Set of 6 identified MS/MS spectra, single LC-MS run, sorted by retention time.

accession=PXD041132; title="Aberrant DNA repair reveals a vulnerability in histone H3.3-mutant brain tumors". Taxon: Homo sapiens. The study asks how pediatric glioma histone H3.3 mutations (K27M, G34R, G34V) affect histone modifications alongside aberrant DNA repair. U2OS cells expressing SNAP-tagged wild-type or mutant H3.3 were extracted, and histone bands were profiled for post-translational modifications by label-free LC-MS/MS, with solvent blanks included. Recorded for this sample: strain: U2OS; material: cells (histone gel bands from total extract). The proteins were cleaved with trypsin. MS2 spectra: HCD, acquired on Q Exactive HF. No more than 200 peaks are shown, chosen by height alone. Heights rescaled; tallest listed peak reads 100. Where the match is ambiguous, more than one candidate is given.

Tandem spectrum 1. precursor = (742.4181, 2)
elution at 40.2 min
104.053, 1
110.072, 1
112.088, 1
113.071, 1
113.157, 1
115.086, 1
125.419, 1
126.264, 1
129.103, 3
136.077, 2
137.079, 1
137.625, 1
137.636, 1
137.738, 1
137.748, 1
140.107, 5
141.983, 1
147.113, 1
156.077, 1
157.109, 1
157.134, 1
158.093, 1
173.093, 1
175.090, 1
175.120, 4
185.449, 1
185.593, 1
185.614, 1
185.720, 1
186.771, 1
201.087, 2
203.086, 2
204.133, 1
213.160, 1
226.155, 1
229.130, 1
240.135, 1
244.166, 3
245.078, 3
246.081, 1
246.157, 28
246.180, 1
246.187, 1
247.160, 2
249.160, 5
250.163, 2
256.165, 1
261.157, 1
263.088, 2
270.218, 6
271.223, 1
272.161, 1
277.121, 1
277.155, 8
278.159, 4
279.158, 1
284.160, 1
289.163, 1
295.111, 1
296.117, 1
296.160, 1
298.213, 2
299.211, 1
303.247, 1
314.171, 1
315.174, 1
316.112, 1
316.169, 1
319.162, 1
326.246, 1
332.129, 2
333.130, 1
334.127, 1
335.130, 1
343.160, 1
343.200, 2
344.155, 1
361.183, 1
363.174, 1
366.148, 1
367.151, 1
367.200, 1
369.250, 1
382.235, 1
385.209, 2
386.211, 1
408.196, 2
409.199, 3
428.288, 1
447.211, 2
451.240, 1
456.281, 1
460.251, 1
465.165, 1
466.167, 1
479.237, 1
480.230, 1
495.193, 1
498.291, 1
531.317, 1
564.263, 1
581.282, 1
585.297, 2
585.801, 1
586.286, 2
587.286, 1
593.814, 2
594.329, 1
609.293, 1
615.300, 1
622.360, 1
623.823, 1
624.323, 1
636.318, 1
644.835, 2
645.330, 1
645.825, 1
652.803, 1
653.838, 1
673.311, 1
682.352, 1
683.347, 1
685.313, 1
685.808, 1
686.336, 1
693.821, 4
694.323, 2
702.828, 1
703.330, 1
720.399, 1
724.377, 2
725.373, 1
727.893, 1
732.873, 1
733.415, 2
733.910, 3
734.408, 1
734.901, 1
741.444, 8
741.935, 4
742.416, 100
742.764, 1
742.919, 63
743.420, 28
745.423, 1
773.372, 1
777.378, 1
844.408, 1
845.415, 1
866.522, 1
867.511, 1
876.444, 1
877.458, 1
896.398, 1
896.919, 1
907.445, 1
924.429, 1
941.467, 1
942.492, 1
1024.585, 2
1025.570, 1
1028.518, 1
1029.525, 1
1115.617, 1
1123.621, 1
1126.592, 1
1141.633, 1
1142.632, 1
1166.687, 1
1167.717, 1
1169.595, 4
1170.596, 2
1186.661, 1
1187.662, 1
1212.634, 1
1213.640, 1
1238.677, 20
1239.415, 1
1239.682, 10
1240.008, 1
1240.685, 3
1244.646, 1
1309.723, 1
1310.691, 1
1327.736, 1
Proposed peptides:
1) K(prop)IPGRVSTEVDAR [highly likely, 90%]
Share of listed intensity explained: 66%
Peak annotations: 742.42 (prec(2+)), 742.92 (prec(2+) isotope), 743.42 (prec(2+) 2nd isotope), 246.16 (y2), 1238.68 (b11), 1239.68 (b11 isotope), 270.22 (a2), 1169.60 (y11-NH3), 175.12 (y1), 1240.69 (b11 2nd isotope), 733.91 (prec-NH3(2+)), 247.16 (y2 isotope), 585.30 (y11-NH3(2+)), 733.42 (prec-H2O(2+)), 1170.60 (y11-NH3 isotope), 593.81 (y11(2+)), 298.21 (b2), 1024.59 (b9), 460.25 (y4), 734.41 (prec-NH3(2+) isotope), 157.13 (a1), 1309.72 (b12), 229.13 (y2-NH3), 585.80 (y11-NH3(2+) isotope), 361.18 (y3), 112.09 (immonium R-NH3), 777.38 (y7), 158.09 (y1-NH3), 876.44 (y8), 271.22 (a2 isotope), 673.31 (y6-NH3), 157.11 (y1-H2O), 344.16 (y3-NH3)

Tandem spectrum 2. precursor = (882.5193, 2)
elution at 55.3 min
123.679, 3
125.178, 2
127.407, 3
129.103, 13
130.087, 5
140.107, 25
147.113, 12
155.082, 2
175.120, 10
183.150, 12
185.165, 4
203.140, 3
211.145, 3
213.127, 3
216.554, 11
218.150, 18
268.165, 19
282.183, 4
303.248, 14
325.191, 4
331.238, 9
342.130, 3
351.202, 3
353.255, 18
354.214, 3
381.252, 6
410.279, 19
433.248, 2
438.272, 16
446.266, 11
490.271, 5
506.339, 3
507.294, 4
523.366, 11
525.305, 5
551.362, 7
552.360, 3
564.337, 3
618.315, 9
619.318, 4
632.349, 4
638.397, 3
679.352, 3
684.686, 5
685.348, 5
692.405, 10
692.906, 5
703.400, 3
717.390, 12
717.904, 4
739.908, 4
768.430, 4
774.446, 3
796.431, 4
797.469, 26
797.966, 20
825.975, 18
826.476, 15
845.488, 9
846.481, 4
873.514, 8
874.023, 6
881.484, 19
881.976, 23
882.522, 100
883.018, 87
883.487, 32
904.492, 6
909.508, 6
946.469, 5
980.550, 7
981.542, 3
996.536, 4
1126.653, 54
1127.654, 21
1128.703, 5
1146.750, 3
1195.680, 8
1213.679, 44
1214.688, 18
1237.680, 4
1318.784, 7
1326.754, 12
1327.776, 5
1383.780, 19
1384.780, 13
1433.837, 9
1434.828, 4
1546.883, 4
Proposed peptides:
1) IGPLGLSPK(prop)KVGDDIAK [highly likely, 85%]
2) other [less likely, 15%]
Share of listed intensity explained: 72%
Peak annotations: 882.52 (prec(2+)), 883.02 (prec(2+) isotope), 1126.65 (y10), 1213.68 (y11), 797.47 (y15(2+)), 1127.65 (y10 isotope), 797.97 (y15(2+) isotope), 410.28 (a5), 1383.78 (y13), 268.17 (b3), 1214.69 (y11 isotope), 353.26 (a4), 218.15 (y2), 825.98 (y16(2+)), 438.27 (b5), 826.48 (y16(2+) isotope), 129.10 (y1-H2O), 1384.78 (y13 isotope), 717.39 (y7), 147.11 (y1), 1326.75 (y12), 183.15 (int(PL-CO)), 523.37 (a6), 446.27 (y4), 692.41 (y13(2+)), 618.32 (y6), 331.24 (y3), 845.49 (y8), 873.51 (prec-H2O(2+)), 1195.68 (y11-H2O), 1318.78 (b13), 551.36 (b6), 381.25 (b4), 692.91 (y13(2+) isotope), 130.09 (y1-NH3), 1128.70 (b11-H2O), 1546.88 (b15), 325.19 (int(GPLG)), 282.18 (int(PK(prop))), 619.32 (y6 isotope), 1146.75 (b11), 638.40 (b7), 552.36 (b6 isotope), 211.15 (int(PL)), 155.08 (int(GP))

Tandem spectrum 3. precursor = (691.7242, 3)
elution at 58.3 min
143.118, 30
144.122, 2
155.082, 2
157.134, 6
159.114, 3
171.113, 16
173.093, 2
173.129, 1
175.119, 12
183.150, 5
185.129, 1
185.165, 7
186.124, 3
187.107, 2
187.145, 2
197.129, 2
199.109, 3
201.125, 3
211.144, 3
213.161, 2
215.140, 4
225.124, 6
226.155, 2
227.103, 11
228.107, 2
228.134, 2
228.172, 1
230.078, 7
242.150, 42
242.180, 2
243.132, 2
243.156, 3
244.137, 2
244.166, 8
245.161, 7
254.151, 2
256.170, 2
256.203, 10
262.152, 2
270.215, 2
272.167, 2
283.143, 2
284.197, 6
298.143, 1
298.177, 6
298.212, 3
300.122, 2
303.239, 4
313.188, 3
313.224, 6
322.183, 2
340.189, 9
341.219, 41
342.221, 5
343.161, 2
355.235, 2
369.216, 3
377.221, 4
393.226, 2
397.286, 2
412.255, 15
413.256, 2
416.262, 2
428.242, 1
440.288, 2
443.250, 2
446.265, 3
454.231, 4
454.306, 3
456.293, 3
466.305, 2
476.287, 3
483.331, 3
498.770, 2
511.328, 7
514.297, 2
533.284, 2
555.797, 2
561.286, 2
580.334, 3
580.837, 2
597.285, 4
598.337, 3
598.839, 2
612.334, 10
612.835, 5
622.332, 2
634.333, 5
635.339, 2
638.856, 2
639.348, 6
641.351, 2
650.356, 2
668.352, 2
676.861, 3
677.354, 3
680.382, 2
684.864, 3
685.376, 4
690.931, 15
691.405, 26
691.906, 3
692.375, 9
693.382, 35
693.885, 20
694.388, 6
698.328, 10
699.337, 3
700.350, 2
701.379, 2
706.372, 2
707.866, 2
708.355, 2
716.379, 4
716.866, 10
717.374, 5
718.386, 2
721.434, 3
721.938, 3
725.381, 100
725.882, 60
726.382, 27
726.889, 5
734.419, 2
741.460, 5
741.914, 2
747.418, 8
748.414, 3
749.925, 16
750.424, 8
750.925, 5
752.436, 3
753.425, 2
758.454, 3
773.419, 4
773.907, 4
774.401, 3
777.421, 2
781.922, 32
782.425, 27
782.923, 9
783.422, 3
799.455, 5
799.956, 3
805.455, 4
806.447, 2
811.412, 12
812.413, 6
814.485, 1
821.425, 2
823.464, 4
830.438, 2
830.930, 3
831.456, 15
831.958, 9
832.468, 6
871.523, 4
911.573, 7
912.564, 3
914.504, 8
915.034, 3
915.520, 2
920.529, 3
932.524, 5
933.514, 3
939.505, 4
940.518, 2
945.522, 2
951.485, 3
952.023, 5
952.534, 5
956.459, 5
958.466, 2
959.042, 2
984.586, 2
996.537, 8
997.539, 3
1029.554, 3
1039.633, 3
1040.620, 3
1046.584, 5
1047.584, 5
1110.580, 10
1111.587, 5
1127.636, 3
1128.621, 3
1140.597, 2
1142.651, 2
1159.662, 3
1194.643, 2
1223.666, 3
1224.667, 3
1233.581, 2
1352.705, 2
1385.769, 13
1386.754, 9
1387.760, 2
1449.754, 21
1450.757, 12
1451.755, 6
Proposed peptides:
1) AVGK(prop)VIPELNGKLTGM(ox)AFR [highly likely, 90%]
Share of listed intensity explained: 70%
Peak annotations: 725.38 (y13(2+)), 725.88 (y13(2+) isotope), 242.15 (int(GK(prop))), 341.22 (int(VGK(prop))), 693.38 (y13-CH4SO(2+)), 781.92 (y14(2+)), 143.12 (a2), 782.43 (y14(2+) isotope), 726.38 (y13(2+) 2nd isotope), 1449.75 (y13), 693.89 (y13-CH4SO(2+) isotope), 171.11 (b2), 749.93 (y14-CH4SO(2+)), 412.26 (b4), 831.46 (y15(2+)), 1450.76 (y13 isotope), 175.12 (y1), 811.41 (y7), 227.10 (int(PE)), 698.33 (y6), 716.87 (y13-NH3(2+)), 1110.58 (y10), 612.33 (y11(2+)), 256.20 (int(K(prop)V-CO)), 831.96 (y15(2+) isotope), 782.92 (y14(2+) 2nd isotope), 340.19 (int(IPE)), 750.42 (y14-CH4SO(2+) isotope), 914.50 (y16-H2O(2+)), 996.54 (y9), 747.42 (y7-CH4SO), 511.33 (b5), 185.17 (int(VI-CO)), 694.39 (y13-CH4SO(2+) 2nd isotope), 225.12 (int(EL-H2O)), 1451.76 (y13 2nd isotope), 284.20 (int(K(prop)V)), 639.35 (int(PELNGK)), 812.41 (y7 isotope), 612.84 (y11(2+) isotope), 342.22 (int(VGK(prop)) isotope), 952.02 (y17(2+)), 1111.59 (y10 isotope), 717.37 (y13-NH3(2+) isotope), 750.93 (y14-CH4SO(2+) 2nd isotope), 183.15 (int(IP-CO)), 634.33 (y6-CH4SO), 726.89 (y13(2+) 3rd isotope), 799.46 (y15-CH4SO(2+)), 454.23 (int(PELN)), 597.29 (y5), 939.51 (y8), 773.42 (y14-NH3(2+)), 716.38 (y13-H2O(2+)), 215.14 (int(LT)), 997.54 (y9 isotope), 1223.67 (y11), 580.33 (y11-CH4SO(2+)), 483.33 (a5), 454.31 (int(GK(prop)VI)), 758.45 (b15-H2O(2+)), 1159.66 (y11-CH4SO), 799.96 (y15-CH4SO(2+) isotope), 783.42 (y14(2+) 3rd isotope), 186.12 (int(GK)), 199.11 (int(PE-CO)), 211.14 (int(IP)), 1224.67 (y11 isotope), 699.34 (y6 isotope), 243.16 (int(GK(prop)) isotope), 676.86 (y12(2+)), 393.23 (y3), 413.26 (b4 isotope), 197.13 (int(LT-H2O)), 228.13 (b3), 213.16 (int(VI)), 1352.71 (y12), 256.17 (b5(2+)), 555.80 (y10(2+)), 498.77 (y9(2+)), 243.13 (int(EL)), 668.35 (y12-NH3(2+)), 440.29 (int(VGK(prop)V)), 533.28 (y5-CH4SO), 228.11 (int(PE) isotope), 144.12 (a2 isotope), 580.84 (y11-CH4SO(2+) isotope), 322.18 (y2), 635.34 (y6-CH4SO isotope), 187.15 (int(LT-CO))

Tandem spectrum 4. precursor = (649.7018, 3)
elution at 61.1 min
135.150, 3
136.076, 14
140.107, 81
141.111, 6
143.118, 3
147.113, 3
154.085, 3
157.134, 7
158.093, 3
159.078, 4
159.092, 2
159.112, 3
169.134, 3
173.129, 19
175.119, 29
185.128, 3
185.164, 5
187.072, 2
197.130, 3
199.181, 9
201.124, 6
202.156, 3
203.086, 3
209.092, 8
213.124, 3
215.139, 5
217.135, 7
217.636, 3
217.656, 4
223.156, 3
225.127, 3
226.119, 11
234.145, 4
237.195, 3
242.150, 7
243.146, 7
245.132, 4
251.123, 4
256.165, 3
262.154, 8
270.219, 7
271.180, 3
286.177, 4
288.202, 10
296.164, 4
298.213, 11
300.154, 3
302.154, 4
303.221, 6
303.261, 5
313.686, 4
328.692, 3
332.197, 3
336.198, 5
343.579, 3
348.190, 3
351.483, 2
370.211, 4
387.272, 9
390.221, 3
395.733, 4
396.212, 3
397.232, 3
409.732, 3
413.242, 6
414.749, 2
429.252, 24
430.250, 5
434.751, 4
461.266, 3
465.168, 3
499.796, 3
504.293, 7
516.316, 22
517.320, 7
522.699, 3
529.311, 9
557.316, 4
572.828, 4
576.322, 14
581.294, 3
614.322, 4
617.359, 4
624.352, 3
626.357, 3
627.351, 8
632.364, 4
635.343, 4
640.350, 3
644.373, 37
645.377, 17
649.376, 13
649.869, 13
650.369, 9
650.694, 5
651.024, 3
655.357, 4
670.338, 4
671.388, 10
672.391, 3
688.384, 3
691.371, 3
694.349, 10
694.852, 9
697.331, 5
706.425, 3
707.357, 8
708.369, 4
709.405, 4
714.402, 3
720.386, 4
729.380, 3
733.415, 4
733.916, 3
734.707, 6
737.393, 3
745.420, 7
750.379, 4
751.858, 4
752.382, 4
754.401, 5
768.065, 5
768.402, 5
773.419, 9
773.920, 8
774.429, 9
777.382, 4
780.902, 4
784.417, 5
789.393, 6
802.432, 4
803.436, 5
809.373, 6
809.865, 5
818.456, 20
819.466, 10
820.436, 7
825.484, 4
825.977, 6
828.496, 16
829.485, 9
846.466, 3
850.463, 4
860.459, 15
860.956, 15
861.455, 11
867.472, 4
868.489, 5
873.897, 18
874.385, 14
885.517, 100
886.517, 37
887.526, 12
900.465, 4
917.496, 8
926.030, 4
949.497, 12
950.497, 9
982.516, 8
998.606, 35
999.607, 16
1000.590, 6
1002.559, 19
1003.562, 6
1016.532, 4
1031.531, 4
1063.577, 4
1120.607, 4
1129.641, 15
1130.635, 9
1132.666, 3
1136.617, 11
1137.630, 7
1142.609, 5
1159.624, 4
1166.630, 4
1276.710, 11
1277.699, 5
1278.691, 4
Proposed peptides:
1) NKPFK(prop)FMLGK(prop)QEVIR [highly likely, 90%]
Share of listed intensity explained: 39%
Peak annotations: 885.52 (y7), 644.37 (y5), 886.52 (y7 isotope), 998.61 (y8), 175.12 (y1), 429.25 (int(PFK(prop))), 516.32 (y4), 818.46 (b6), 645.38 (y5 isotope), 999.61 (y8 isotope), 828.50 (y6), 1129.64 (y9), 576.32 (int(PFK(prop)F)), 887.53 (y7 2nd isotope), 949.50 (b7), 1276.71 (y10), 226.12 (b2-NH3), 671.39 (b5), 288.20 (y2), 387.27 (y3), 950.50 (b7 isotope), 1130.64 (y9 isotope), 627.35 (y5-NH3), 707.36 (int(PFK(prop)FM)), 243.15 (b2), 517.32 (y4 isotope), 336.20 (b5(2+)), 868.49 (y7-NH3), 313.69 (y5-H2O(2+)), 370.21 (int(GK(prop)Q)), 434.75 (y7-NH3(2+)), 302.15 (int(MLG)), 409.73 (b6(2+)), 672.39 (b5 isotope), 626.36 (y5-H2O), 158.09 (y1-NH3), 271.18 (y2-NH3), 414.75 (y6(2+))

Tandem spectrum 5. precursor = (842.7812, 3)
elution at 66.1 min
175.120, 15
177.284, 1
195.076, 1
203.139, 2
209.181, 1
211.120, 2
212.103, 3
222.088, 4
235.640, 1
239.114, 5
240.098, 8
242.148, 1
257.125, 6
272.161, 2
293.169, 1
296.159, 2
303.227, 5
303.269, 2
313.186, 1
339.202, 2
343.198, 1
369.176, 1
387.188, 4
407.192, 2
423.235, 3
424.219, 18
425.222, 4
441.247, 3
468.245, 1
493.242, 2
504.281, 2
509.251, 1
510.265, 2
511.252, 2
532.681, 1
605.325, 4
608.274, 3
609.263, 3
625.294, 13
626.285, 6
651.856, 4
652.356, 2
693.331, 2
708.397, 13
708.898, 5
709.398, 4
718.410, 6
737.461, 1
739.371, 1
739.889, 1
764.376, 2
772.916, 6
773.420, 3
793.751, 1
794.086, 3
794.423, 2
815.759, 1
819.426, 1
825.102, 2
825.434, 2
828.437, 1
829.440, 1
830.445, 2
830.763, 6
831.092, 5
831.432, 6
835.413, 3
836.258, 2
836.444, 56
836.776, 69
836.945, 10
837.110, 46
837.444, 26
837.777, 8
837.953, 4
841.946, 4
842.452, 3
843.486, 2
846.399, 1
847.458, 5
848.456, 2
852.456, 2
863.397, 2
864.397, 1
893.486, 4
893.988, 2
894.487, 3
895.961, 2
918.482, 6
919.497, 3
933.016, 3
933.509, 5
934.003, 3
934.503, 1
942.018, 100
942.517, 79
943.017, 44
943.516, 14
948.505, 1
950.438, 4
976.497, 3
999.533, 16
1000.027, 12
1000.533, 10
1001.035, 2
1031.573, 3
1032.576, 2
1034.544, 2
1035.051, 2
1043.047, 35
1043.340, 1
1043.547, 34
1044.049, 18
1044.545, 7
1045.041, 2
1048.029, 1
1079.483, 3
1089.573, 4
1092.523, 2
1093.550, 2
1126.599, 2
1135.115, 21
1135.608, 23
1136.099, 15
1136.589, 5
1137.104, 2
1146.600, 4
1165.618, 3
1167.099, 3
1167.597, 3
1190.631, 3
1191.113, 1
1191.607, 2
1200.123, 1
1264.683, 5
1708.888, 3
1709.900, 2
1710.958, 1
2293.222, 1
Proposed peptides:
1) QQK(prop)SDPIQEIRDLAEITTLDR selected as M+1 [highly likely, 90%]
Share of listed intensity explained: 83%
Peak annotations: 942.02 (y16(2+)), 942.52 (y16(2+) isotope), 836.78 (prec-H2O(3+) isotope), 836.44 (prec-H2O(3+)), 837.11 (prec-H2O(3+) 2nd isotope), 943.02 (y16(2+) 2nd isotope), 1043.05 (y18(2+)), 1043.55 (y18(2+) isotope), 837.44 (prec-H2O(3+) 3rd isotope), 1135.61 (y19(2+) isotope), 1135.12 (y19(2+)), 424.22 (b3-NH3), 1044.05 (y18(2+) 2nd isotope), 999.53 (y17(2+)), 175.12 (y1), 943.52 (y16(2+) 3rd isotope), 708.40 (y12(2+)), 625.29 (b5-H2O), 1000.03 (y17(2+) isotope), 1000.53 (y17(2+) 2nd isotope), 240.10 (b2-NH3), 1044.55 (y18(2+) 3rd isotope), 257.13 (b2), 918.48 (y8), 772.92 (y13(2+)), 626.29 (b5-NH3), 718.41 (y6), 708.90 (y12(2+) isotope), 847.46 (y7), 933.51 (y16-NH3(2+)), 239.11 (b2-H2O), 605.33 (y5), 425.22 (b3-NH3 isotope), 651.86 (y11(2+)), 709.40 (y12(2+) 2nd isotope), 893.49 (y15(2+)), 1146.60 (y10), 387.19 (int(K(prop)SD)), 842.45 (prec(3+)), 423.24 (b3-H2O), 773.42 (y13(2+) isotope), 441.25 (b3), 1190.63 (y20-NH3(2+)), 1167.60 (b20-H2O(2+) isotope), 894.49 (y15(2+) 2nd isotope), 1031.57 (y9), 1167.10 (b20-H2O(2+)), 934.00 (y16-NH3(2+) isotope), 933.02 (y16-H2O(2+)), 1035.05 (y18-NH3(2+) isotope), 895.96 (b15-NH3(2+)), 272.16 (int(K(prop)S)), 1032.58 (y9 isotope), 1001.04 (y17(2+) 3rd isotope), 504.28 (y4), 830.45 (y7-H2O isotope), 1034.54 (y18-NH3(2+)), 339.20 (int(PIQ)), 848.46 (y7 isotope), 511.25 (b4-NH3), 1092.52 (b9-H2O), 652.36 (y11(2+) isotope), 1126.60 (y19-NH3(2+)), 510.27 (b4-H2O), 893.99 (y15(2+) isotope), 369.18 (int(K(prop)SD-H2O)), 829.44 (y7-H2O), 468.25 (int(PIQE)), 934.50 (y16-NH3(2+) 2nd isotope), 313.19 (int(QK(prop))), 242.15 (int(IQ)), 739.37 (b12-NH3(2+)), 828.44 (y14-NH3(2+))

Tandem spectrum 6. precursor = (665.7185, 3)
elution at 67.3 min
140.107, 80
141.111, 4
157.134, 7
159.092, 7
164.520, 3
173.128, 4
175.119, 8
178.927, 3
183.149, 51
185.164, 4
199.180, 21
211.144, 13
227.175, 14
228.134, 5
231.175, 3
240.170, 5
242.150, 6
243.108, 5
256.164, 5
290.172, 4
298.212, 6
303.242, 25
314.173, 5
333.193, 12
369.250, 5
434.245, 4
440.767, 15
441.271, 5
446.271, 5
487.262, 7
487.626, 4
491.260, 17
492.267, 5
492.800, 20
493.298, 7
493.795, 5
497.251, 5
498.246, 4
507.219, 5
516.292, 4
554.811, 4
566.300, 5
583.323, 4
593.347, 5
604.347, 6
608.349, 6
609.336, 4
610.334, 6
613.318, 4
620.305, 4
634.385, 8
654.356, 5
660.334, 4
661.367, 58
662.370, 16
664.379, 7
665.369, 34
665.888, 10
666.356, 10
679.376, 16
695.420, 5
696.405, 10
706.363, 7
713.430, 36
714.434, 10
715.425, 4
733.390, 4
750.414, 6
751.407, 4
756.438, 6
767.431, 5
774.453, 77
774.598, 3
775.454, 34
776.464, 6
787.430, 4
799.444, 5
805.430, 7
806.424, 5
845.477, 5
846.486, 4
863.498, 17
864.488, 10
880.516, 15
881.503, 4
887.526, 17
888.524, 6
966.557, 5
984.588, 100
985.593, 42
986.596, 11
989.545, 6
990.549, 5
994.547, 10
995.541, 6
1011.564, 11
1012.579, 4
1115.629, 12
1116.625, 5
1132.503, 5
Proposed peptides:
1) LLLNNGAK(prop)MPILGLGTWK [highly likely, 90%]
Share of listed intensity explained: 59%
Peak annotations: 984.59 (y9), 774.45 (y7), 661.37 (y6), 183.15 (int(PI-CO)), 985.59 (y9 isotope), 775.45 (y7 isotope), 199.18 (a2), 492.80 (y9(2+)), 887.53 (y8), 491.26 (y4), 863.50 (b8-NH3), 679.38 (b7-NH3), 662.37 (y6 isotope), 880.52 (b8), 440.77 (b8(2+)), 227.18 (b2), 211.14 (int(PI)), 333.19 (y2), 1115.63 (y10), 1011.56 (b9), 986.60 (y9 2nd isotope), 696.41 (b7), 994.55 (b9-NH3), 159.09 (immonium W), 493.30 (y9(2+) isotope), 604.35 (y5), 995.54 (b9-NH3 isotope), 608.35 (b6-NH3), 776.46 (y7 2nd isotope), 756.44 (y7-H2O), 888.52 (y8 isotope), 1116.63 (y10 isotope), 256.16 (int(AK(prop))), 492.27 (y4 isotope), 228.13 (int(LN)), 243.11 (int(NGA)), 441.27 (b8(2+) isotope), 434.25 (y3), 554.81 (b10(2+))